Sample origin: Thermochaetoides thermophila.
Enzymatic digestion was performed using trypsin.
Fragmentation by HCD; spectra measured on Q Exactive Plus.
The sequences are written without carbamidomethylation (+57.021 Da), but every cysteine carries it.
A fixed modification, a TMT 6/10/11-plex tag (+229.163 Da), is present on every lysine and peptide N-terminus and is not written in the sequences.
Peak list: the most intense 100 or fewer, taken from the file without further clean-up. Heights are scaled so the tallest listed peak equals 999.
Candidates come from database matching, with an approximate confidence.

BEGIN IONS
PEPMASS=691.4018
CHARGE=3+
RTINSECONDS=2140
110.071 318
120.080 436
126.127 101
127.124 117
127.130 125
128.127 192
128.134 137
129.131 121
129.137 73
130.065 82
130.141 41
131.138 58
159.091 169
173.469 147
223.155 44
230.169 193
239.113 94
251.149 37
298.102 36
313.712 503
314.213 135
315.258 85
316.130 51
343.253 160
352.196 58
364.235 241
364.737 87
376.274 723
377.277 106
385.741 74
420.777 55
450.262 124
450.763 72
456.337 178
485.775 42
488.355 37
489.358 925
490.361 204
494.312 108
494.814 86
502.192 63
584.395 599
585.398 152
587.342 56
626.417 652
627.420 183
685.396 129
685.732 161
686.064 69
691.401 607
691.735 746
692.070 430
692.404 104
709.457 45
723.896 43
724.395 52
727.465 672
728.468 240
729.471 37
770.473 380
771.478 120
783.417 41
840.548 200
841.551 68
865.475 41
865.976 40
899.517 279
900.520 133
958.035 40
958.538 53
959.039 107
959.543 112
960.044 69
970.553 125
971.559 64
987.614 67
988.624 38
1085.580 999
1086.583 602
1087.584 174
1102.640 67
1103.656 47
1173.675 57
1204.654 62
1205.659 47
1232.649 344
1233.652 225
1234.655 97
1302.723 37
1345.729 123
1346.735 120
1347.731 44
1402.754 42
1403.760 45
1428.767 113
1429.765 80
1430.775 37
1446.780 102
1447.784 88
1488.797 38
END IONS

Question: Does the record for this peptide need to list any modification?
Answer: No, none to report.

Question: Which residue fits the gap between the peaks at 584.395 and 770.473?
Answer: gap=186.078; residue=tryptophan (W); residue mass=186.079

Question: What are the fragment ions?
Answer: 376.274 = y1, 489.358 = y2, 626.417 = y3, 313.712 = y3++, 727.465 = y4, 364.235 = y4++, 840.548 = y5, 420.777 = y5++, 987.614 = y6, 494.312 = y6++, 1102.640 = y7, 1173.675 = y8, 587.342 = y8++, 1302.723 = y9, 1488.797 = y10, 865.475 = y12++, 343.253 = b1, 456.337 = b2, 584.395 = b3, 770.473 = b4, 899.517 = b5, 970.553 = b6, 1085.580 = b7, 1232.649 = b8, 1345.729 = b9, 1446.780 = b10, 709.457 = y4-H2O, 1428.767 = b10-H2O, 783.417 = b11-H2O++, 315.258 = a1, 1204.654 = a8, 685.396 = p-H2O+++, 691.401 = p+++, 223.155 = internal HL-CO, 239.113 = internal TH, 251.149 = internal HL, 316.130 = internal WE, 352.196 = internal LTH, 502.192 = internal WEAD, 110.071 = immonium H, 120.080 = immonium F, 159.091 = immonium W, 230.169 = whole tag, 126.127 = tag reporter, 127.124 = tag reporter, 127.130 = tag reporter, 128.127 = tag reporter, 128.134 = tag reporter, 129.131 = tag reporter, 129.137 = tag reporter, 130.141 = tag reporter, 131.138 = tag reporter, 314.213 = y3++ isotope, 364.737 = y4++ isotope, 377.277 = y1 isotope, 490.361 = y2 isotope, 494.814 = y6++ isotope, 585.398 = b3 isotope, 627.420 = y3 isotope, 685.732 = p-H2O+++ isotope, 686.064 = p-H2O+++ 2nd isotope, 691.735 = p+++ isotope, 692.070 = p+++ 2nd isotope, 692.404 = p+++ 3rd isotope, 728.468 = y4 isotope, 729.471 = y4 2nd isotope, 771.478 = b4 isotope, 841.551 = y5 isotope, 865.976 = y12++ isotope, 900.520 = b5 isotope, 971.559 = b6 isotope, 988.624 = y6 isotope, 1086.583 = b7 isotope, 1087.584 = b7 2nd isotope, 1205.659 = a8 isotope, 1233.652 = b8 isotope, 1234.655 = b8 2nd isotope, 1346.735 = b9 isotope, 1347.731 = b9 2nd isotope, 1429.765 = b10-H2O isotope, 1430.775 = b10-H2O 2nd isotope, 1447.784 = b10 isotope

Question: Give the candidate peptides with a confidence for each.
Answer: ILQWEADFLTHLK
Confidence: confident

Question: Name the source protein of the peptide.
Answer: ATP synthase subunit alpha (CTHT_0073120, G0SHR7, Chaetomium thermophilum), residues 502 to 514.

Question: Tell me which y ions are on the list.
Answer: y1, y2, y3, y4, y5, y6, y7, y8, y9, y10 and y12.

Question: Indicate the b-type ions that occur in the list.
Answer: b1, b2, b3, b4, b5, b6, b7, b8, b9 and b10.